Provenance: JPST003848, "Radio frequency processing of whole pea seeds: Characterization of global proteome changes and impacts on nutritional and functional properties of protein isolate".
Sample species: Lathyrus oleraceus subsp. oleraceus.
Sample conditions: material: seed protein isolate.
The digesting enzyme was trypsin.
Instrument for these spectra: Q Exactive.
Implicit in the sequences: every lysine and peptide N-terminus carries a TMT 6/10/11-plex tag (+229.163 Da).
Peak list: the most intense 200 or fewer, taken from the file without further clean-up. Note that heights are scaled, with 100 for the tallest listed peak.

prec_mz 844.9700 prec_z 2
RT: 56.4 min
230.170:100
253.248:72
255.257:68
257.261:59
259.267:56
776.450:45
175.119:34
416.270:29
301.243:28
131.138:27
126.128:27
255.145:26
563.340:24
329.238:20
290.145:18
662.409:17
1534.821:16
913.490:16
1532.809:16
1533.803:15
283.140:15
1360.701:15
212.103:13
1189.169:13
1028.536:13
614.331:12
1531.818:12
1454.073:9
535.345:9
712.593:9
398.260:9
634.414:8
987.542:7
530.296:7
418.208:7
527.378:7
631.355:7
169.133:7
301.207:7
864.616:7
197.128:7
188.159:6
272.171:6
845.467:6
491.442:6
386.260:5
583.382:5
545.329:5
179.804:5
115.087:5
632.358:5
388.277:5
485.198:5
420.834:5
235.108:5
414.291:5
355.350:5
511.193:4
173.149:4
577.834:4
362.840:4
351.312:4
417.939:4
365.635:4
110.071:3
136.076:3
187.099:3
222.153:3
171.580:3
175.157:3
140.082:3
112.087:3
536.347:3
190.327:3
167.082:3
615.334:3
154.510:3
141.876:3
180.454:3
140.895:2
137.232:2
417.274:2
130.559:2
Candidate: VSFVNPNAPVYPR, probability 99%
Share of listed intensity explained: 48% | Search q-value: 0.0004 | Protein: Purple acid phosphatase (KIW84_043786, A0A9D5AS75) | Protein positions: 164-176 | Taxon: Pisum sativum | Measured neutral mass: 1687.925 Da | Order not shown by the fragments: P6-N7, P9-Y11
Ion assignments:
| m/z | ion |
|---|---|
| 112.087 | imm R-NH3 |
| 126.128 | reporter ion |
| 131.138 | reporter ion |
| 136.076 | imm Y |
| 175.119 | y_1+ |
| 230.170 | cleaved tag |
| 255.145 | y_2-NH3+ |
| 272.171 | y_2+ |
| 283.140 | internal PNA |
| 301.243 | a_1+ |
| 329.238 | b_1+ |
| 388.277 | a_2+ |
| 398.260 | b_2-H2O+ |
| 416.270 | b_2+ |
| 417.274 | b_2+ iso1 |
| 418.208 | y_3-NH3+ |
| 535.345 | a_3+ |
| 536.347 | a_3+ iso1 |
| 545.329 | b_3-H2O+ |
| 563.340 | b_3+ |
| 614.331 | y_5-NH3+ |
| 615.334 | y_5-NH3+ iso1 |
| 631.355 | y_5+ |
| 632.358 | y_5+ iso1 |
| 634.414 | a_4+ |
| 662.409 | b_4+ |
| 776.450 | b_5+ |
| 913.490 | y_8+ |
| 987.542 | b_7+ |
| 1360.701 | y_12+ |